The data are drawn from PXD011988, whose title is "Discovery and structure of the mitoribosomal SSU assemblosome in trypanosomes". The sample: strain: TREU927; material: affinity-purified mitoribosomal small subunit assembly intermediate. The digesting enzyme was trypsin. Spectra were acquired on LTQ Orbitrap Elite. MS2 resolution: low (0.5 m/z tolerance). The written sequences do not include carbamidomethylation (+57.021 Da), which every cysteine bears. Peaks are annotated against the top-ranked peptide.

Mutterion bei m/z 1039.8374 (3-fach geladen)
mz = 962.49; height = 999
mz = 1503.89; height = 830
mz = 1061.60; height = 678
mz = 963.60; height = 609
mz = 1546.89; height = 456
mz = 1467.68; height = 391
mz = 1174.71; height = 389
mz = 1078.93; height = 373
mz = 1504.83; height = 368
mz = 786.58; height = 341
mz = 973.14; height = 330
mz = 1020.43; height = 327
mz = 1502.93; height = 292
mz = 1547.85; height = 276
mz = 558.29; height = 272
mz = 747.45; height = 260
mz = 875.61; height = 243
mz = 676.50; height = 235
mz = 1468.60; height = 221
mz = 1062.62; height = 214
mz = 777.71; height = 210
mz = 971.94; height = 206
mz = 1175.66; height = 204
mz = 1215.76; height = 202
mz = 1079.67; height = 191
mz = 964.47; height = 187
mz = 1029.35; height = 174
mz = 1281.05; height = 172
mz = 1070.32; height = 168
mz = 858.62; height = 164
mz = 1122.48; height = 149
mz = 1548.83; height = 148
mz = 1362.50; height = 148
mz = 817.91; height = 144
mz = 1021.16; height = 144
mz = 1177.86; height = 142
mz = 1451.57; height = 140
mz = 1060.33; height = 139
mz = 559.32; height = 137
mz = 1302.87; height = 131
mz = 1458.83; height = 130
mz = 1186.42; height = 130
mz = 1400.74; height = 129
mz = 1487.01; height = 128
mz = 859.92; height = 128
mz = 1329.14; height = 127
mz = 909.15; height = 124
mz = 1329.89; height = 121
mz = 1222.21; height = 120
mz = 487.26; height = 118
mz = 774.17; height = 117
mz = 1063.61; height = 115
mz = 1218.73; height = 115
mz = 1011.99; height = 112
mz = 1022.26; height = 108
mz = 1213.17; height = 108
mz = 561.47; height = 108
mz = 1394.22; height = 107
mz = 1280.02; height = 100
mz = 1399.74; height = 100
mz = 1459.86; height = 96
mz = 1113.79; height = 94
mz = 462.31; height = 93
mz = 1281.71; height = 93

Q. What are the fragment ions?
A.
| m/z | ion |
|---|---|
| 462.31 | y4+ |
| 561.47 | y5+ +V |
| 676.50 | y6+ +D |
| 747.45 | y7+ +A |
| 875.61 | y8+ +Q |
| 962.49 | y9+ +S |
| 1061.60 | y10+ +V |
| 1174.71 | y11+ +L |
| 1302.87 | y12+ +Q |
| 786.58 | y15++ +PAT |
| 859.92 | y16++ +F |
| 1060.33 | y19++ +RDE |
| 1281.05 | y22++ +MYF |
| 1362.50 | y23++ +Y |
| 1467.68 | y25++ +PL |
| 558.29 | b5+ |
| 1399.74 | b11+ |
| 1546.89 | b12+ +F |
| 774.17 | b12++ |
| 1029.35 | b17++ |
| 1078.93 | b18++ +V |
| 1122.48 | b19++ +S |
| 1186.42 | b20++ +Q |
| 1329.14 | b23++ +ADV |
| 963.60 | y9+ iso1 |
| 1062.62 | y10+ iso1 |
| 1175.66 | y11+ iso1 |
| 1547.85 | b12+ iso1 |

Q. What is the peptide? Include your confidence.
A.
#1 SPPLYMYFRDEFPATQLVSQADVEDAK 99%

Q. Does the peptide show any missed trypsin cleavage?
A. 1 altogether: after R9.

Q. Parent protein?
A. Large ribosomal subunit protein uL3m (Tb03.5L5.850, Q580R4), residues 383 to 409.

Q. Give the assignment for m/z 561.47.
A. What appears at m/z 561.47 is y5+, namely the last 5 residues (VEDAK), charge 1+.

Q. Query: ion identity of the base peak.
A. The ion at m/z 962.49 is y9+, corresponding to the last 9 residues (SQADVEDAK), charge 1+.